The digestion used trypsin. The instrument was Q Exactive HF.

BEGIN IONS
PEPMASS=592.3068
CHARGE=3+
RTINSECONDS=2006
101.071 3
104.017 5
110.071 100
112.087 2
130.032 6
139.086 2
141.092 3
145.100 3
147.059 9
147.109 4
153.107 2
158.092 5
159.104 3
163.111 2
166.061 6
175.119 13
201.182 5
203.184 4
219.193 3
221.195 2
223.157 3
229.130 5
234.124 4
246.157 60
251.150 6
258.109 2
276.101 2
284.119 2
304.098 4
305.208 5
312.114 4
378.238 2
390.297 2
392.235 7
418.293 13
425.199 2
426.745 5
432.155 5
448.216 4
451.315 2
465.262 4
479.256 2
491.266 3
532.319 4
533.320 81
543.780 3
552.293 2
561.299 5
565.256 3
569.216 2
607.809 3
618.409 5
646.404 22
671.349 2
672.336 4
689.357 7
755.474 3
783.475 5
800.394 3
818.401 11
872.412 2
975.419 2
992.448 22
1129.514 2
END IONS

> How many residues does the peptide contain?
12 residues long.

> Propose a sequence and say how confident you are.
(itraq8)-LDIHC(pam)EQLSDAR - fairly high

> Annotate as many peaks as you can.
175.119 -> y1+ | 246.157 -> y2+ | 448.216 -> y4+ | 561.299 -> y5+ | 689.357 -> y6+ | 818.401 -> y7+ | 992.448 -> y8+ | 1129.514 -> y9+ | 565.256 -> y9++ | 418.293 -> b1+ | 533.320 -> b2+ | 646.404 -> b3+ | 783.475 -> b4+ | 392.235 -> b4++ | 479.256 -> b5++ | 543.780 -> b6++ | 607.809 -> b7++ | 158.092 -> y1-NH3+ | 229.130 -> y2-NH3+ | 671.349 -> y6-H2O+ | 672.336 -> y6-NH3+ | 800.394 -> y7-H2O+ | 975.419 -> y8-NH3+ | 390.297 -> a1+ | 618.409 -> a3+ | 755.474 -> a4+ | 223.157 -> internal IH-CO | 251.150 -> internal IH | 258.109 -> internal EQ | 276.101 -> internal C(pam)E-CO | 284.119 -> internal HC(pam)-CO | 304.098 -> internal C(pam)E | 312.114 -> internal HC(pam) | 425.199 -> internal IHC(pam) | 432.155 -> internal C(pam)EQ | 569.216 -> internal HC(pam)EQ | 101.071 -> imm(Q) | 110.071 -> imm(H) | 112.087 -> imm(R-NH3)